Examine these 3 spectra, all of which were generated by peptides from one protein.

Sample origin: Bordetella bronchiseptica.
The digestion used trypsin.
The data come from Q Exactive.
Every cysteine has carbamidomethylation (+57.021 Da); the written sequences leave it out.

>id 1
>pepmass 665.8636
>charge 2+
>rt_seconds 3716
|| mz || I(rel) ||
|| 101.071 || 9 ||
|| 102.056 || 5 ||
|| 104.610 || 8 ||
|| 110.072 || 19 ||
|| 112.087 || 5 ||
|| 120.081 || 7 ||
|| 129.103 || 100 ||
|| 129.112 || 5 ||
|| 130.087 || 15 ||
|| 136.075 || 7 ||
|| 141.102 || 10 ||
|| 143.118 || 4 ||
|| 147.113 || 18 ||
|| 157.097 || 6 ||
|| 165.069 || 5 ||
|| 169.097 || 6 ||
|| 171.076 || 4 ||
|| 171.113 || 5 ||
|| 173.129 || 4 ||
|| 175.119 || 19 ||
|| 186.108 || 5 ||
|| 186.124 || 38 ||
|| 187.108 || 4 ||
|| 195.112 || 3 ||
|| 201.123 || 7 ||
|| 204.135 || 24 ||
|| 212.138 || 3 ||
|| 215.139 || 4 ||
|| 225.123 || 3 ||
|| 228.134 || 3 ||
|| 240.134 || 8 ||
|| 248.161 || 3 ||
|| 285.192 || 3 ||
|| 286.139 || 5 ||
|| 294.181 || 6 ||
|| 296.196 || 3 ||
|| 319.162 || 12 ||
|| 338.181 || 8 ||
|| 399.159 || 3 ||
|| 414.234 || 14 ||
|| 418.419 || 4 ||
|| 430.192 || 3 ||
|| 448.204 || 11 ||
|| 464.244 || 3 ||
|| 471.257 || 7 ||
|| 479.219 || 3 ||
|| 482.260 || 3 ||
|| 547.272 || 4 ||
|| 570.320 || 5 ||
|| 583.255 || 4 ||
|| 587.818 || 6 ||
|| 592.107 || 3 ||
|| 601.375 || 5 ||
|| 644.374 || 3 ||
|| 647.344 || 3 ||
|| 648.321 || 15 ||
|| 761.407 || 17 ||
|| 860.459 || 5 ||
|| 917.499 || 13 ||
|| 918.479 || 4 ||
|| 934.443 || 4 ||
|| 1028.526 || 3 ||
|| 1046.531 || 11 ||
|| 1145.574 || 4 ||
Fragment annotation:
y1 +K 147.11
y2 +G 204.14
y3 +D 319.16
y4 +E 448.20
y5 +V 547.27
y6 +T 648.32
y7 +I 761.41
y8 +V 860.46
y9 +G 917.50
y10 +E 1046.53
y11²⁺ +K 587.82
b2 +VG 157.10
b3 +K 285.19
b4 +E 414.23
b5 +G 471.26
b6 +V 570.32
y1-NH3 130.09
y2-H2O 186.12
y2-NH3 187.11
y4-H2O 430.19
y10-H2O 1028.53
a2 129.10
int. TV-CO 173.13
int. TV 201.12
int. IT 215.14
int. EGV 286.14
immonium E 102.06
Hits: {"VGKEGVITVEDGK": "99%"}

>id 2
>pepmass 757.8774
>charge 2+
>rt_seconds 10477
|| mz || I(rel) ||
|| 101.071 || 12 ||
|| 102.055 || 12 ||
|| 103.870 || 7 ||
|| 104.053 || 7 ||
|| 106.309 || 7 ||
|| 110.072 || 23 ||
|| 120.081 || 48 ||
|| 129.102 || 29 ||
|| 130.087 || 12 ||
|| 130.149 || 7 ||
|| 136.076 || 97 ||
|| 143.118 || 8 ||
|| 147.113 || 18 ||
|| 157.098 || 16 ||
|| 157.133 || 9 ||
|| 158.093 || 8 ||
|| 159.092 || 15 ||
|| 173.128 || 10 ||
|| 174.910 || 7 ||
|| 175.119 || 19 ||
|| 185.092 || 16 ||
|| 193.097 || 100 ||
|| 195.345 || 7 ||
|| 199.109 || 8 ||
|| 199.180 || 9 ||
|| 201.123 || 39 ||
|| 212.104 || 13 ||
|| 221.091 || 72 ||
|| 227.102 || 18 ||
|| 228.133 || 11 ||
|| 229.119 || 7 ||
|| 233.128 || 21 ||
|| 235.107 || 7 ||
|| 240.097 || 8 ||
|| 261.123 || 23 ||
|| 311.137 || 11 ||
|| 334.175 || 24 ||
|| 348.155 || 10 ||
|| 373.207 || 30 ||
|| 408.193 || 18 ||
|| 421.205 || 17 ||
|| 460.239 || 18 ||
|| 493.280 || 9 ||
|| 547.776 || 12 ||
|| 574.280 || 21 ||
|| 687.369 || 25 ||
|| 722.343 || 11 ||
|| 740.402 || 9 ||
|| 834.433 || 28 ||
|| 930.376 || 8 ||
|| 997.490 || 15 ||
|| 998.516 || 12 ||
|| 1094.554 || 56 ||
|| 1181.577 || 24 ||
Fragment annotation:
y1 +K 147.11
y3 +PE 373.21
y4 +S 460.24
y5 +N 574.28
y6 +I 687.37
y7 +F 834.43
y8 +Y 997.49
y9 +P 1094.55
y9²⁺ 547.78
y10 +S 1181.58
b2 +GY 221.09
b3 +L 334.18
b4 +S 421.21
y1-H2O 129.10
y1-NH3 130.09
a2 193.10
int. SP-CO 157.10
int. LS-CO 173.13
int. SP 185.09
int. PE-CO 199.11
int. LS 201.12
int. PE 227.10
int. IN 228.13
int. PY-CO 233.13
int. PY 261.12
int. YF 311.14
int. SPY 348.16
int. PYF 408.19
immonium E 102.06
immonium F 120.08
immonium Y 136.08
Hits: {"GYLSPYFINSPEK": "99%"}

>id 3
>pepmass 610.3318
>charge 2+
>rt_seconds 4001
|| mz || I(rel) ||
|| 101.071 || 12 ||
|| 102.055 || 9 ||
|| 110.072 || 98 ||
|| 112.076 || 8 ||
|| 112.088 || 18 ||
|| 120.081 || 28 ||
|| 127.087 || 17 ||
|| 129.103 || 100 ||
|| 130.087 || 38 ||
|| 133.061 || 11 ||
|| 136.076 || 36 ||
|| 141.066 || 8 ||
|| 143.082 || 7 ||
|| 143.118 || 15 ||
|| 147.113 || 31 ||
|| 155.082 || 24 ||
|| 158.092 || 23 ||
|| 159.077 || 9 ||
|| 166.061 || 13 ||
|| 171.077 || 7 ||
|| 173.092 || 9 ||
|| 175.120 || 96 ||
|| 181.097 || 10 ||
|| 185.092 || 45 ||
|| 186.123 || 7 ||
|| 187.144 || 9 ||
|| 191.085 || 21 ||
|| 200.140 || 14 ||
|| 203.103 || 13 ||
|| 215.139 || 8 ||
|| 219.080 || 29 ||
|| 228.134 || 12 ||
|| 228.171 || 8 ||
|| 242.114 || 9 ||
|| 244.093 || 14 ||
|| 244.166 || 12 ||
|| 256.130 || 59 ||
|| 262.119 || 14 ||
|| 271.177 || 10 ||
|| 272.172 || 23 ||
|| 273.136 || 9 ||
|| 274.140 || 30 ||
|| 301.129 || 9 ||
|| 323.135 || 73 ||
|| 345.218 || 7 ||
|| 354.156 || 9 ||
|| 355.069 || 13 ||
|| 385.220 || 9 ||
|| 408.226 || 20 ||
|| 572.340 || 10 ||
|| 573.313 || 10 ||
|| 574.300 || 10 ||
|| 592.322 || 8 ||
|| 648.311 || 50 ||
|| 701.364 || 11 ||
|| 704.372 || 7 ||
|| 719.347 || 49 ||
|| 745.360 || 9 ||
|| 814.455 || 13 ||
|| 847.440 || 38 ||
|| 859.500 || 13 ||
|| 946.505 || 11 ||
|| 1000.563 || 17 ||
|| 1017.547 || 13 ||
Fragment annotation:
y1 +R 175.12
y6 648.31
y7 +A 719.35
y8 +K 847.44
y9 +V 946.51
y10 +A 1017.55
b2 +TT 203.10
b3 +A 274.14
b6 +VKA 572.34
y1-NH3 158.09
b2-H2O 185.09
b3-H2O 256.13
int. GFG 262.12
immonium R-NH3 112.09
immonium F 120.08
Hits: {"TTAVKAPGFGDR": "90%"}

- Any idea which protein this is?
  Chaperonin GroEL (groEL, Q7WNS4).

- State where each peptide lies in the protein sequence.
  VGKEGVITVEDGK (169-181), GYLSPYFINSPEK (198-210), TTAVKAPGFGDR (273-284).

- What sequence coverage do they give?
  38 of 547 residues covered (7%).